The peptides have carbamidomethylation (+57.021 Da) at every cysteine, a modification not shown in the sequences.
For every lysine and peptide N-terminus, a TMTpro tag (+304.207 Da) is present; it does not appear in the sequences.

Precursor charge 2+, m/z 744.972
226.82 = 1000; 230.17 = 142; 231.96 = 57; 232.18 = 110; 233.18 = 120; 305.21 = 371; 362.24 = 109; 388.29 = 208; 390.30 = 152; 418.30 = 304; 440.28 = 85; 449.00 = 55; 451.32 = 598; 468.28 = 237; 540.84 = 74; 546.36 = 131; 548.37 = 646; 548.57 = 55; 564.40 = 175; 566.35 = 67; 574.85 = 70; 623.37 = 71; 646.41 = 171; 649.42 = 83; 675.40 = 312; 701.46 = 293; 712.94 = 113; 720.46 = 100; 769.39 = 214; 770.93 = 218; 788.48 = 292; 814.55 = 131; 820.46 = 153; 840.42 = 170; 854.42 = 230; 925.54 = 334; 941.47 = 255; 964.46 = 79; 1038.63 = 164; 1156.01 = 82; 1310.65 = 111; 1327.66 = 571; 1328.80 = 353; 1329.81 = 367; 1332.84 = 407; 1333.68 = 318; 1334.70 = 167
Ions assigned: 451.32 y1 +K, 564.40 y2 +I, 701.46 y3 +H, 814.55 y4 +I, 418.30 b1 +I, 546.36 b2 +Q, 675.40 b3 +E, 788.48 b4 +I, 925.54 b5 +H, 1038.63 b6 +I, 390.30 a1, 305.21 cleaved tag
Shortlist:
1. IQEIHIK [very strong, 99%]
Mods: only the fixed ones
Elemental formula: C56[13C]14H119N13[15N]4O17
Monoisotopic mass: 1487.9321 Da
Explained intensity: 31%
Residues whose order the peaks leave open: none
Further peaks fit a co-eluting peptide: YWDATPK/2 at m/z 744.92, with 548.37 y2, 649.42 y3, 720.46 y4, 769.39 b3, 840.42 b4, 941.47 b5

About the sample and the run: The protein sample was treated with trypsin for digestion. Tandem mass spectra were obtained on Orbitrap Fusion Lumos.